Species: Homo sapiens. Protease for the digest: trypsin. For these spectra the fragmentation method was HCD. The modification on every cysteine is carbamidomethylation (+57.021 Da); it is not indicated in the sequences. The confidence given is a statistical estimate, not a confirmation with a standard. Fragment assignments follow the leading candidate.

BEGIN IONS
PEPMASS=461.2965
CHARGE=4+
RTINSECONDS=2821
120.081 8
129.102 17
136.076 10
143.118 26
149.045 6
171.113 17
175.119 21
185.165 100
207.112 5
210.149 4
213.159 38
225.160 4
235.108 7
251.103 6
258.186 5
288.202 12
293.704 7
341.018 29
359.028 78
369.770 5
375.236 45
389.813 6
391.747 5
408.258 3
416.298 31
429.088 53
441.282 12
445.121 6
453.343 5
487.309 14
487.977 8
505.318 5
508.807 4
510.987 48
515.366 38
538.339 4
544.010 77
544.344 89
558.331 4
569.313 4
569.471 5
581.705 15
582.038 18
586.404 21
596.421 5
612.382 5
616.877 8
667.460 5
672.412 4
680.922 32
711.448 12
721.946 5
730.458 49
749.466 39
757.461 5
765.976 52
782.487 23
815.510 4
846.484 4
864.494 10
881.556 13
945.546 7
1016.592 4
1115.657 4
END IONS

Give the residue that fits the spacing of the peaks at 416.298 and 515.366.
The difference is 99.068, which corresponds to valine (V), residue mass 99.068.

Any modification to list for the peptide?
Negative.

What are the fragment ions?
175.119 [y1], 288.202 [y2], 416.298 [y3], 515.366 [y4], 258.186 [y4^2], 586.404 [y5], 293.704 [y5^2], 749.466 [y6], 375.236 [y6^2], 864.494 [y7], 616.877 [y10^2], 680.922 [y11^2], 730.458 [y12^2], 487.309 [y12^3], 765.976 [y13^2], 510.987 [y13^3], 815.510 [y14^2], 544.010 [y14^3], 408.258 [y14^4], 581.705 [y15^3], 213.159 [b2], 846.484 [y7-H2O], 672.412 [y11-NH3^2], 721.946 [y12-NH3^2], 757.461 [y13-NH3^2], 185.165 [a2], 143.118 [VA-CO internal], 171.113 [VA internal], 207.112 [YA-CO internal], 235.108 [YA internal], 136.076 [immonium Y], 544.344 [y14^3 13C], 582.038 [y15^3 13C]

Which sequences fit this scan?
VLVAVKRVIDYAVKIR
Probability: 99%